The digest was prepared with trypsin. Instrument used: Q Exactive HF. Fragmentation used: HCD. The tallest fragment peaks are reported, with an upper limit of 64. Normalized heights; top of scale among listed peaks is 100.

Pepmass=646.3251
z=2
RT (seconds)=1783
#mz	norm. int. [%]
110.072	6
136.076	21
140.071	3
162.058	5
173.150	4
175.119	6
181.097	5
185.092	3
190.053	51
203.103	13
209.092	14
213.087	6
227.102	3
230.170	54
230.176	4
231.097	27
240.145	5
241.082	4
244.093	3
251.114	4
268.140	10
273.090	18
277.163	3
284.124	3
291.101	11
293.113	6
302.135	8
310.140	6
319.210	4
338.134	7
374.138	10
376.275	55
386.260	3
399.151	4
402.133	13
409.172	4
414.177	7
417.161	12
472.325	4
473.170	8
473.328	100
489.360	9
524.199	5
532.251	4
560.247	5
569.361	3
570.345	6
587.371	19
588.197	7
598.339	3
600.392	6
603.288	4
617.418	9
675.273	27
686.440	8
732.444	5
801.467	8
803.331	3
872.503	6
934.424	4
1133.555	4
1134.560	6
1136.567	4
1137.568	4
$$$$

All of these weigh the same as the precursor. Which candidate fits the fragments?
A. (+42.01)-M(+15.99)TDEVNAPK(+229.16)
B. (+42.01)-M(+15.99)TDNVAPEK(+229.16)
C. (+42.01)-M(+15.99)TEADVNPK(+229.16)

Choose C, (+42.01)-M(+15.99)TEADVNPK(+229.16). Matched b and y ions: 4 for A, 3 for B and 8 for C.

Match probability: 99%
Identified fragments:
162.058  a1
190.053  b1
203.103  int(TE-CO)
213.087  int(TE-H2O)
227.102  b2-CH4SO
230.170  intact tag
231.097  int(TE)
273.090  b2-H2O
284.124  int(TEA-H2O)
291.101  b2
302.135  int(TEA)
376.275  y1
402.133  b3-H2O
417.161  int(TEAD)
473.170  b4-H2O
473.328  y2
569.361  y3-H2O
570.345  y3-NH3
587.371  y3
588.197  b5-H2O
686.440  y4
801.467  y5
872.503  y6